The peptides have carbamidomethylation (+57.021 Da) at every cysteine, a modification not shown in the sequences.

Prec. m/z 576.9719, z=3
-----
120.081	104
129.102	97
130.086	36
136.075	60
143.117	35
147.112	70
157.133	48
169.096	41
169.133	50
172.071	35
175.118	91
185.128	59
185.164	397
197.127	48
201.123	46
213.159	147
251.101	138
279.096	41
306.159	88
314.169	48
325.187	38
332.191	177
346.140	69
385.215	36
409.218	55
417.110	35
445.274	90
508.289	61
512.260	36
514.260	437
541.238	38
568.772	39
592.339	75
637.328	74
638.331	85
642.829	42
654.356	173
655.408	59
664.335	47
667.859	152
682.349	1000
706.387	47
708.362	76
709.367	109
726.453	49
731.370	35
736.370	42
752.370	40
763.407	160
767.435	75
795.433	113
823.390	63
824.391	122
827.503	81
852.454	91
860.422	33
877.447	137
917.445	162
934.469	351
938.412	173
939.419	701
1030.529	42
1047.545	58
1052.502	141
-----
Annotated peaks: y_1 (147.112), y_3 (332.191), y_4 (445.274), y_5 (592.339), y_6 (706.387), y_7 (763.407), y_8 (877.447), y_9 (934.469), y_10 (1047.545), b_3 (385.215), b_4 (514.260), b_5++ (306.159), b_6 (682.349), b_7 (795.433), b_8 (852.454), b_10++ (512.260), y_1-H2O (129.102), y_1-NH3 (130.086), y_8-NH3 (860.422), y_9-NH3 (917.445), y_10-NH3 (1030.529), b_6-H2O (664.335), a_6 (654.356), a_7 (767.435), AL-CO internal (157.133), PA internal (169.096), GN internal (172.071), AL internal (185.128), imm F (120.081)
Candidate peptides:
1) REVEPALGNGNFLGQK (firm)
Modified residues: none
Elemental formula: C75H121N23O24
Calculated monoisotopic mass: 1727.8955 Da
Cleavage: one end was not made by the enzyme
Residues the ladder does not order: R1-V3, G14-Q15

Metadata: Experimental condition: organism: Synechococcus; treatment: cyanophage infection. Protein digestion was performed with trypsin. How were the spectra acquired? On Q Exactive, using HCD.